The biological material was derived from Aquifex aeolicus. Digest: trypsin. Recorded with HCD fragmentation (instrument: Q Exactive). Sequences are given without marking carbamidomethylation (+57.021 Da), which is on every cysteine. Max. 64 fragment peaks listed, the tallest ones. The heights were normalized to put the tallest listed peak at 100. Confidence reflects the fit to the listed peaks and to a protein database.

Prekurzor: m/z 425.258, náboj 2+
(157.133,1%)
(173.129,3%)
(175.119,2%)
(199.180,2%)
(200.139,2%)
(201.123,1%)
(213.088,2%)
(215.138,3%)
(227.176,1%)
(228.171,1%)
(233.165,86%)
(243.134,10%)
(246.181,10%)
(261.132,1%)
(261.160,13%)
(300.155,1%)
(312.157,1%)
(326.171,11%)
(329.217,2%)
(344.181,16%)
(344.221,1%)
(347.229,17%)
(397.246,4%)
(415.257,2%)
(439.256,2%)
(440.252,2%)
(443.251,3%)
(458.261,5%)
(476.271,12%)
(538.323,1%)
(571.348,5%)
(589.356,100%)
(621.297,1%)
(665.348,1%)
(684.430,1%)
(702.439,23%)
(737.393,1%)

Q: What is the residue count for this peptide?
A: Residue count: 7.

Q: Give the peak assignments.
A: 246.181 (y2) | 347.229 (y3) | 476.271 (y4) | 589.356 (y5) | 702.439 (y6) | 261.160 (b2) | 228.171 (y2-H2O) | 329.217 (y3-H2O) | 458.261 (y4-H2O) | 571.348 (y5-H2O) | 684.430 (y6-H2O) | 233.165 (a2) | 173.129 (int. TV-CO) | 199.180 (int. IL-CO) | 201.123 (int. TV) | 215.138 (int. LE-CO) | 227.176 (int. IL) | 243.134 (int. LE) | 326.171 (int. LET-H2O) | 344.181 (int. LET) | 443.251 (int. LETV)

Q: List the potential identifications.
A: FILETVK
Match confidence: confident, 99%

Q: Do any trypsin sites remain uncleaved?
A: None were missed.

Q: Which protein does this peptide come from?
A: Fumarate hydratase (EYH37_02275, A0A9D0YQL9), residues 171 to 177.